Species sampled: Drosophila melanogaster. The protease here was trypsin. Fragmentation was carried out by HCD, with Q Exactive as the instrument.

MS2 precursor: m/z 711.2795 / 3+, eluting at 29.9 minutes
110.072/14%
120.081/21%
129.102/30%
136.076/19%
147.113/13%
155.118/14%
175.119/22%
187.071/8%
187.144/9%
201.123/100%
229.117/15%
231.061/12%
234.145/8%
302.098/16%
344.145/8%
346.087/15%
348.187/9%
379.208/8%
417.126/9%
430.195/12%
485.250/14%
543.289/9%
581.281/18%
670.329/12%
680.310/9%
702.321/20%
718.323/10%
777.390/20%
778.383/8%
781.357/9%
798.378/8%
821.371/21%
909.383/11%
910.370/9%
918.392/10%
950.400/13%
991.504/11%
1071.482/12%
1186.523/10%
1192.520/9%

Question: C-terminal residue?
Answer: Lysine, symbol K.

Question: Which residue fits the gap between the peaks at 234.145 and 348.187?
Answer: A difference of 114.042 is observed; it matches asparagine (N), residue mass 114.043.

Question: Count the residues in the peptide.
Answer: Number of residues: 20.

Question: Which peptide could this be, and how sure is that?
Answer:
1. N(+0.98)IDDDADDADSADQGQHNSK | 98%

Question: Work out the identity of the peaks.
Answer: 110.072 imm. H; 129.102 y1-H2O; 147.113 y1; 201.123 a2; 229.117 b2; 234.145 y2; 302.098 internal DDA; 344.145 b3; 346.087 internal DDD; 348.187 y3; 417.126 internal DDDA; 485.250 y4; 670.329 y6; 781.357 y7-NH3; 798.378 y7; 1071.482 y10; 1186.523 y11

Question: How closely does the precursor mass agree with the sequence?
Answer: We calculate m/z 711.2809, so the error is -2.0 ppm.

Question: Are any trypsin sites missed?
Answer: No.

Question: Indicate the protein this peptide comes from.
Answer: Chromosomal protein D1 (D1, P22058), residues 289 to 308.

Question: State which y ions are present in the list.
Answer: y1, y2, y3, y4, y6, y7, y10 and y11.